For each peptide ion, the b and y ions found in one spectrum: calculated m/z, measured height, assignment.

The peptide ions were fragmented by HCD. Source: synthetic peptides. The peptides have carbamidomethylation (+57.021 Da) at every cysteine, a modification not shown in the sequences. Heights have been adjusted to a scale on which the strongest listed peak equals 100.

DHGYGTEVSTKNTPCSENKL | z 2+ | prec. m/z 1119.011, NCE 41
253.0931 100 b2
260.1969 10 y2
310.1146 69 b3
374.2398 7 y3
473.1779 11 b4
530.1994 7 b5
590.3144 4 y5
631.2471 6 b6
760.2897 14 b7
847.3978 23 y7
859.3581 8 b8

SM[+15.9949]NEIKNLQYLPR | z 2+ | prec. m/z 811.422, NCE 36
175.1190 12 y1
235.0747 26 b2
272.1717 46 y2
349.1176 16 b3
385.2558 18 y3
478.1602 23 b4
516.3035 6 y8++
548.3191 22 y4
572.8455 6 y9++
676.3777 28 y5
694.3882 2 y11++
789.4617 33 y6
903.5047 95 y7
1031.5996 100 y8
1144.6837 38 y9
1273.7263 10 y10
1387.7692 10 y11

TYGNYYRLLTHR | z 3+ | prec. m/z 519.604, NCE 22
156.5926 1 y2++
175.1190 1 y1
207.1164 1 y3++
263.6584 1 y4++
265.1183 13 b2
312.1779 1 y2
322.1397 1 b3
398.2510 1 y6++
413.2256 2 y3
436.1827 1 b4
459.7089 1 b7++
479.7827 2 y7++
516.2509 1 b8++
526.3096 1 y4
561.3143 3 y8++
572.7929 1 b9++
599.2460 1 b5
618.3358 4 y9++
639.3937 1 y5
646.8466 100 y10++
691.8462 1 b11++
728.3782 9 y11++
1031.4945 1 b8

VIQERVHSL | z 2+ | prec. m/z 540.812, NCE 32
110.0706 17 imm. H
132.1019 4 y1
213.1598 15 b2
219.1339 16 y2
313.6847 1 b5++
341.2183 4 b3
356.1928 9 y3
431.7483 18 b7++
434.7354 18 y7++
455.2613 1 y4
475.2643 15 b8++
491.2774 25 y8++
611.3624 9 y5
626.3621 12 b5
725.4304 21 b6
740.4050 24 y6
862.4894 18 b7
868.4636 100 y7
981.5476 17 y8

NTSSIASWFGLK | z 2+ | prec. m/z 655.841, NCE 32
147.1128 14 y1
216.0979 90 b2
260.1969 14 y2
303.1299 4 b3
317.2183 30 y3
390.1619 5 b4
464.2867 38 y4
503.2460 1 b5
574.2831 2 b6
650.3661 20 y5
737.3981 47 y6
808.4352 100 y7
921.5193 33 y8
1008.5513 49 y9
1095.5834 69 y10
1196.6310 2 y11

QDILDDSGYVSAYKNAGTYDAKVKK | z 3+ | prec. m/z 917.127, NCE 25
244.0928 37 b2
275.2078 5 y2
357.1768 39 b3
470.2609 8 b4
505.2875 3 y9++
573.4083 7 y5
585.2878 5 b5
661.8750 6 y12++
743.4066 5 y13++
778.9252 5 y14++
822.4412 17 y15++
871.9754 10 y16++
953.5071 5 y17++
982.0178 19 y18++
1009.5677 9 y9
1025.5338 33 y19++
1080.6047 4 y10
1083.0472 39 y20++
1140.5608 100 y21++
1194.6477 5 y11
1197.1028 82 y22++
1253.6448 33 y23++
1311.1583 10 y24++